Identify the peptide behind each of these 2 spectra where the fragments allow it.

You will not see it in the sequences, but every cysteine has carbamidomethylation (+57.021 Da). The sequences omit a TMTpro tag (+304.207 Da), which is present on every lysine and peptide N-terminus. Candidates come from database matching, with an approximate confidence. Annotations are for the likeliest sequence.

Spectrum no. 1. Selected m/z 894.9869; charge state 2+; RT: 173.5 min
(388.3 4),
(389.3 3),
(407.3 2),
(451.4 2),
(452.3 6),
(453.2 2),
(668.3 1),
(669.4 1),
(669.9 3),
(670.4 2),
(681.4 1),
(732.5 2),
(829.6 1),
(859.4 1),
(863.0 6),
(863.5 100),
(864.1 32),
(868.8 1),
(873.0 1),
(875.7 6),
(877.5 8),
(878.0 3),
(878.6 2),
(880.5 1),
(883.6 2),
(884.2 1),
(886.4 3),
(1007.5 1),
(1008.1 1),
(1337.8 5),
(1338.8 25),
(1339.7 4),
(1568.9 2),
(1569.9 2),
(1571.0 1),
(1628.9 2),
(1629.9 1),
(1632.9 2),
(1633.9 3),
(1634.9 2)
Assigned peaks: 681.4 -> y5; 1337.8 -> y11; 452.3 -> b1 +M(ox); 453.2 -> b1 M+1
Proposed sequence: M(ox)PPYTVVYFPVR 60%; alternatively anything else 40%
Observed mass: 1787.959 Da

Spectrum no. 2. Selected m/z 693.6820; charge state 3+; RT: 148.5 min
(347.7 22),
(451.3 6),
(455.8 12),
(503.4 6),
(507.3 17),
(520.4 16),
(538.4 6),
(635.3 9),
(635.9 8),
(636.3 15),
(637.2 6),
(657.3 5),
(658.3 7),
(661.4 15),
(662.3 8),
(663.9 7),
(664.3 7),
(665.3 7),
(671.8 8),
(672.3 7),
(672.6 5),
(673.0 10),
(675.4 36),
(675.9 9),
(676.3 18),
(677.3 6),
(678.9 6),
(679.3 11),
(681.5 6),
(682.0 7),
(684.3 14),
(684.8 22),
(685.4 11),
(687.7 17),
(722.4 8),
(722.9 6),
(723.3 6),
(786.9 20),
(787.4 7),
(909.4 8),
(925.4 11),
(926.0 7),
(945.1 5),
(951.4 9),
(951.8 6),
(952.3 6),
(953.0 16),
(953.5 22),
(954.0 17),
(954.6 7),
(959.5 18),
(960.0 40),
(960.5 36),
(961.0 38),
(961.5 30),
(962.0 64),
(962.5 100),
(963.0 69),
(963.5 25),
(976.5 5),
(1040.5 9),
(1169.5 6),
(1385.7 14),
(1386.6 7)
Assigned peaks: 455.8 -> y5^2; 520.4 -> y6^2 +E; 635.3 -> y8^2 +TE; 679.3 -> y9^2 +S; 722.4 -> y10^2 +S; 786.9 -> y11^2 +E; 507.3 -> b2 +SD; 636.3 -> b3 +E; 1040.5 -> b7; 1169.5 -> b8 +E; 1385.7 -> b10 +TD; 909.4 -> b11^2 +K; 953.0 -> b12^2 +S; 684.3 -> b10-H2O^2; 687.7 -> precursor-H2O^3; 637.2 -> b3 M+1; 1386.6 -> b10 M+1
Proposed sequence: SDESSTEETDKSR 99%
Elemental formula: C71[13C]14H141N19[15N]4O36
Calculated monoisotopic mass: 2078.0261 Da
Error: -0.9 ppm
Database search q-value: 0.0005
Protein: THO complex subunit 2 (THOC2, Q8NI27)
Observed mass: 2078.024 Da
Stretches of unproven order: S1-D2, T6-E7, T9-D10

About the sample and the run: Species of origin: Homo sapiens. Ramos cells treated with competitors (50 µM, 3 h) then alkyne probes (10 µM, 1 h); lysate click-conjugated to biotin-azide, streptavidin-enriched, on-bead trypsin digest, TMT labelled, fractionated; C18 nanoLC, Orbitrap MS3-based TMT quantification. Proteins were cut into peptides with trypsin. Tandem mass spectra were obtained by CID. Expect fragment mass errors of up to 0.5 m/z.